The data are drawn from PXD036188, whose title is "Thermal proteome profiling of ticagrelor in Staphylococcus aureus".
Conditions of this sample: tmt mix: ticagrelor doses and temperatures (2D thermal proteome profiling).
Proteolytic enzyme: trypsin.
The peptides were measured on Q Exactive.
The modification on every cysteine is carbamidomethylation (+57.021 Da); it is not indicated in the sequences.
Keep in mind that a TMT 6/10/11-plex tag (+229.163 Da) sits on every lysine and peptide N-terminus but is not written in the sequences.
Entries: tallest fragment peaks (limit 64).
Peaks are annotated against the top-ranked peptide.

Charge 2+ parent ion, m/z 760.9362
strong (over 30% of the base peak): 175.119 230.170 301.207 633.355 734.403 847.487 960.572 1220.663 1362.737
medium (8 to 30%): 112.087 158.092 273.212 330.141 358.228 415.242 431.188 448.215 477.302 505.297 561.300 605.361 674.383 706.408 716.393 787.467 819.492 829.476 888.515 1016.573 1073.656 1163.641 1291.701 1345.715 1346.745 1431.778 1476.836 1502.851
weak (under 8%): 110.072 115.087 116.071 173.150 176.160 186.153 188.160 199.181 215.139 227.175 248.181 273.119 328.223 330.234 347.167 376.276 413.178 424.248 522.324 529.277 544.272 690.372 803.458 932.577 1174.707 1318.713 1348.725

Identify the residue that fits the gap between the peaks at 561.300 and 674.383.
Spacing 113.083 -> leucine or isoleucine (L/I), residue mass 113.084.

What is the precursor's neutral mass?
Result 1519.858 Da; calc: (m/z − 1.00728) × 2.

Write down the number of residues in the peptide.
12 residues long.

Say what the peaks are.
175.12 [y1], 347.17 [y3], 448.22 [y4], 561.30 [y5], 674.38 [y6], 787.47 [y7], 888.52 [y8], 1016.57 [y9], 1163.64 [y10], 1220.66 [y11], 301.21 [b1], 358.23 [b2], 505.30 [b3], 633.36 [b4], 734.40 [b5], 847.49 [b6], 960.57 [b7], 1073.66 [b8], 1174.71 [b9], 1346.75 [b11], 158.09 [y1-NH3], 273.12 [y2-NH3], 330.14 [y3-NH3], 431.19 [y4-NH3], 544.27 [y5-NH3], 716.39 [b5-H2O], 829.48 [b6-H2O], 273.21 [a1], 330.23 [a2], 477.30 [a3], 605.36 [a4], 706.41 [a5], 819.49 [a6], 932.58 [a7], 199.18 [II-CO internal], 215.14 [TI internal], 227.18 [II internal], 328.22 [TII internal], 112.09 [immonium R-NH3], 230.17 [intact tag]

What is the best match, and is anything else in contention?
AGFQTIIITGDR (very high)

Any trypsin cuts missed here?
None.

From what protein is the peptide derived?
DNA polymerase I (polA, A0AB74Q1J9), residues 123 to 134 (shared; other genes: 4).

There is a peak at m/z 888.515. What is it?
Assignment for m/z 888.515: y8, i.e. the last 8 residues (TIIITGDR), charge 1+.

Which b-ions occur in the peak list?
b1, b2, b3, b4, b5, b6, b7, b8, b9 and b11.